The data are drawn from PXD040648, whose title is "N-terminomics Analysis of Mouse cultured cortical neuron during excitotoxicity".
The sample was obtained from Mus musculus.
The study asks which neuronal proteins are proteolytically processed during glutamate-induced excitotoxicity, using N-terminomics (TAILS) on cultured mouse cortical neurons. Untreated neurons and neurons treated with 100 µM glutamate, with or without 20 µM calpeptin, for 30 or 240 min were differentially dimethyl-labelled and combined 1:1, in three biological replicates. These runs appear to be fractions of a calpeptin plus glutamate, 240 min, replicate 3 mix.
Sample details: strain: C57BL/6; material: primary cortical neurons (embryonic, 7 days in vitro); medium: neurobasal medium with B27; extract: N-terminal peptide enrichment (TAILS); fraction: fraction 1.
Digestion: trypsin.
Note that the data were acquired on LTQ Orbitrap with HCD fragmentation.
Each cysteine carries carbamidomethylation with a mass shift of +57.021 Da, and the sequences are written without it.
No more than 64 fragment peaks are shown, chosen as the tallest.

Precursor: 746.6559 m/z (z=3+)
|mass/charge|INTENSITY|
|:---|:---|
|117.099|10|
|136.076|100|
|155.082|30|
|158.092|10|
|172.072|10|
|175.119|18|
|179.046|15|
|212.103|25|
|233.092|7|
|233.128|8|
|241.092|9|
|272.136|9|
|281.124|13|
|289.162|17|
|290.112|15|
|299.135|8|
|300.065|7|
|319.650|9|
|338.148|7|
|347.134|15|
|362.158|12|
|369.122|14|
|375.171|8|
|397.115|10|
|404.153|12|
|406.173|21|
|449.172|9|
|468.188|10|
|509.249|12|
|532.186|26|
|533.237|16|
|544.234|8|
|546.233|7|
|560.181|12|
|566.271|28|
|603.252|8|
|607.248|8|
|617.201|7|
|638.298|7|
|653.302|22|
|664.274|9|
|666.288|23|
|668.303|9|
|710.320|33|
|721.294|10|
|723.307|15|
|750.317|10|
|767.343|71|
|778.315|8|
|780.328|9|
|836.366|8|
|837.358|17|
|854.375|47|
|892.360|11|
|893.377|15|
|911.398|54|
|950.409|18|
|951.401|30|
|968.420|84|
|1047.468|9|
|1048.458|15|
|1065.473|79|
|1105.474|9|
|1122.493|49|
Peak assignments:
| m/z | ion |
|---|---|
| 175.119 | y1 |
| 289.162 | y3 |
| 509.249 | y5 |
| 566.271 | y6 |
| 653.302 | y7 |
| 710.320 | y8 |
| 767.343 | y9 |
| 854.375 | y10 |
| 911.398 | y11 |
| 968.420 | y12 |
| 1065.473 | y13 |
| 533.237 | y13++ |
| 1122.493 | y14 |
| 668.303 | b6 |
| 158.092 | y1-NH3 |
| 272.136 | y3-NH3 |
| 750.317 | y9-NH3 |
| 375.171 | y9-H2O++ |
| 836.366 | y10-H2O |
| 837.358 | y10-NH3 |
| 950.409 | y12-H2O |
| 951.401 | y12-NH3 |
| 1047.468 | y13-H2O |
| 1105.474 | y14-NH3 |
| 155.082 | internal GP |
| 172.072 | internal GN |
| 212.103 | internal GGP |
| 299.135 | internal PGGS |
| 546.233 | internal PYGGGN |
| 136.076 | immonium Y |
First choice: (+32.06)-NM(+15.99)GGPYGGGNYGPGGSGGSGGYGGR
How sure: very likely, 90%
Could also be: n/a
Mods: a deuterated dimethyl label on the N-terminus and oxidation on M2
Elemental formula: C92H128[2H]4N30O34S
Precursor error: -1.6 ppm
Bond coverage: 13 of 24
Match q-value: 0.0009
Protein match: Heterogeneous nuclear ribonucleoproteins A2/B1 (Hnrnpa2b1, O88569)
Location: 326-350
Measured neutral mass: 2236.946 Da
Stretches of unproven order: N1-Y6, G7-Y11, G21-Y22